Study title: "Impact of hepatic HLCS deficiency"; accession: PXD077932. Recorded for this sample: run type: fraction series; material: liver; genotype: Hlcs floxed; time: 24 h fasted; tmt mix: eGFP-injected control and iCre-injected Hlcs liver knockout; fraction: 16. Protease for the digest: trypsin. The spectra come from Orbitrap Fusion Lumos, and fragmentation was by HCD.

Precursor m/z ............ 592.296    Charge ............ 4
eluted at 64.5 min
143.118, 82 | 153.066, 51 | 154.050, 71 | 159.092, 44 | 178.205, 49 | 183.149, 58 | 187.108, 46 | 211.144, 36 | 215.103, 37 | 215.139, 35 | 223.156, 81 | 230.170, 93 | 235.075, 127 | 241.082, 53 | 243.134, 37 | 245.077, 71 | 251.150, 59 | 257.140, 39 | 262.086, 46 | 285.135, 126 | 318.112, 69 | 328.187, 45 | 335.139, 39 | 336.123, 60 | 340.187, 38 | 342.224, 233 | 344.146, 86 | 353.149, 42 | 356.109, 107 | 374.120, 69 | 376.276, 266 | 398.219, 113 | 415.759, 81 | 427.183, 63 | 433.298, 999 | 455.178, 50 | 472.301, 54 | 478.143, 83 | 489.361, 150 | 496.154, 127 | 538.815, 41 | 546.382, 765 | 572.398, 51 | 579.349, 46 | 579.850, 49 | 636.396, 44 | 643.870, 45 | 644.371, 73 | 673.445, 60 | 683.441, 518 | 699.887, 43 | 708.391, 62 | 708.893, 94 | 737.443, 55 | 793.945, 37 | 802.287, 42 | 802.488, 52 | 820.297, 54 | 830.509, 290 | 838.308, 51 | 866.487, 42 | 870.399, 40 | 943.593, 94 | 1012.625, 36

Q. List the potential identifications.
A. {"SM[Oxidation]TC[Carbamidomethyl]PSTGLEEDVLFHIGK[TMT6plex]": "99%"}

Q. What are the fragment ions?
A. y1 (376.28) | y2 (433.30) | y3 (546.38) | y4 (683.44) | y4^2 (342.22) | y5 (830.51) | y5^2 (415.76) | y6 (943.59) | y6^2 (472.30) | y8^2 (579.35) | y9^2 (643.87) | y10^2 (708.39) | b2 (235.08) | b3 (336.12) | b4 (496.15) | b8 (838.31) | b3-H2O (318.11) | b4-H2O (478.14) | b8-H2O (820.30) | internal DV-CO (187.11) | internal DV (215.10) | internal LE-CO (215.14) | internal HI-CO (223.16) | internal LE (243.13) | internal ED (245.08) | internal HI (251.15) | internal FH-CO (257.14) | internal TC[Carbamidomethyl] (262.09) | internal FH (285.14) | internal DVL (328.19) | internal EDV (344.15) | internal EED-H2O (356.11) | internal EED (374.12) | internal LFH (398.22) | whole tag (230.17) | y8^2 iso1 (579.85) | y10^2 iso1 (708.89)